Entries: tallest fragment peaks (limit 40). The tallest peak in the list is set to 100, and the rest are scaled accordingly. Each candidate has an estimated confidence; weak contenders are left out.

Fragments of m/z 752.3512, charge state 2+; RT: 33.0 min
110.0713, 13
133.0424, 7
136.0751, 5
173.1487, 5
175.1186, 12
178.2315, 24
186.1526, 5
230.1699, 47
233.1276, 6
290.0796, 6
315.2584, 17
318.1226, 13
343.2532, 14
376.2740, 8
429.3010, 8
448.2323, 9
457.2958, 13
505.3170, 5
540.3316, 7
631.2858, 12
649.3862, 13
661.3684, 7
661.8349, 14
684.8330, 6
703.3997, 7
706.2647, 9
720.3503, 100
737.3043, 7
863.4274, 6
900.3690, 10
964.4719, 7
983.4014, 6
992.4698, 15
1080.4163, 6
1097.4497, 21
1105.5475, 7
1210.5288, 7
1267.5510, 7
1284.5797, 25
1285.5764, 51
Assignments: y1 = 175.1186, y3 = 448.2323, y5 = 737.3043, y6 = 900.3690, b1 = 343.2532, b2 = 457.2958, y2-NH3 = 318.1226, y7-CH4SO = 983.4014, y8-CH4SO = 1097.4497, b3-CH4SO = 540.3316, b4-CH4SO = 703.3997, b5-CH4SO = 863.4274, b6-CH4SO = 992.4698, b7-CH4SO = 1105.5475, a1 = 315.2584, a2 = 429.3010, precursor-CH4SO 2+ = 720.3503, imm C(cam) = 133.0424, imm Y = 136.0751, whole tag = 230.1699
Interpretation: [TMT6plex]-INM[Oxidation]YC[Carbamidomethyl]ELC[Carbamidomethyl]R - 0.99
Calculated mass: 1502.6883 Da | Mass error: -0.3 ppm | Backbone bonds with an ion: 6 of 8 | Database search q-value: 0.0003 | Species: Rattus norvegicus | Residues the ladder does not order: C5-E6, L7-C8

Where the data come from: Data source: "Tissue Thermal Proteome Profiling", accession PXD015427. organism=Rattus norvegicus. Thermal proteome profiling is applied to tissues from animals dosed with the histone deacetylase inhibitor panobinostat, and to whole blood, to map proteome-wide thermal stability and organ-specific target and off-target engagement. Samples heated across a temperature range are multiplexed with TMT10 labels, so each run holds several temperature points. Heated tissue or blood lysates processed with modified SP3, trypsin digestion, TMT10 labelling; shotgun LC-MS/MS on Q Exactive and Orbitrap Fusion Lumos. Protein cleavage by trypsin. Fragmentation = HCD.